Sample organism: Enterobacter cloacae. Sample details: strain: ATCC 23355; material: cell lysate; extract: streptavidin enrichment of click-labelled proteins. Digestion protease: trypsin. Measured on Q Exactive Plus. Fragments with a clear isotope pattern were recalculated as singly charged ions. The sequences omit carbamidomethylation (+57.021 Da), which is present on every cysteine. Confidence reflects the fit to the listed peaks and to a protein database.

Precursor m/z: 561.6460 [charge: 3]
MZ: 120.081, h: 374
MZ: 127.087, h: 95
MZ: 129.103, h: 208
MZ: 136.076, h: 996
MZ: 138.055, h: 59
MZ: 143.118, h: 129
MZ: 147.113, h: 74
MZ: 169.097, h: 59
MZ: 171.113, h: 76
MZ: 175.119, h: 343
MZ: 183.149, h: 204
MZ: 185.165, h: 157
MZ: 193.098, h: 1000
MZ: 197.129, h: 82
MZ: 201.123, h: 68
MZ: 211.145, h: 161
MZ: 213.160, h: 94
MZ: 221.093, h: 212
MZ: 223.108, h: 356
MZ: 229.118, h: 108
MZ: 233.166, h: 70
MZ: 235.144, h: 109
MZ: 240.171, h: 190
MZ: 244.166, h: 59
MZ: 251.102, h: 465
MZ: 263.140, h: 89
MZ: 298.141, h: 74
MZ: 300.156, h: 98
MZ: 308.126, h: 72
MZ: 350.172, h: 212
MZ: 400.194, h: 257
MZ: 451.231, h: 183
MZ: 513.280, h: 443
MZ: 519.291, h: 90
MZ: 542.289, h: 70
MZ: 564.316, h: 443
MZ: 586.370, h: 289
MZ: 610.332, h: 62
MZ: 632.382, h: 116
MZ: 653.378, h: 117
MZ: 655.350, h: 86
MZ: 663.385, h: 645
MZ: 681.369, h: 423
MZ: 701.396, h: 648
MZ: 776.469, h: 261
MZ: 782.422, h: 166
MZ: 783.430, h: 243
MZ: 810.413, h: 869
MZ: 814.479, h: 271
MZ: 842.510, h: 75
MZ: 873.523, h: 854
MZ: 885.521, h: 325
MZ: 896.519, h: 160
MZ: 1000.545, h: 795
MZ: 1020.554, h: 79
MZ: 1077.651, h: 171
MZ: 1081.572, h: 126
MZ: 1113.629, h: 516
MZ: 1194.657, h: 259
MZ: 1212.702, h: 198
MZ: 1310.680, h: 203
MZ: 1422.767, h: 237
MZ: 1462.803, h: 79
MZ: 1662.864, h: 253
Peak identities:
120.081	F immonium
175.119	y1
298.141	PAE internal
400.194	b3
451.231	y3
513.280	b4
564.316	y4
610.332	b5
653.378	a6
663.385	y5
681.369	b6
776.469	y6
782.422	a7
810.413	b7
873.523	y7
1020.554	b9
Peptide call: RQDLPAEPLVLFER, confident
Modifications: none
Elemental formula: C76H123N21O22
Explained intensity: 34%
Backbone bonds with an ion: 10 of 13
Observed mass: 1681.916 Da
Residues the ladder does not order: R1-D3, F12-E13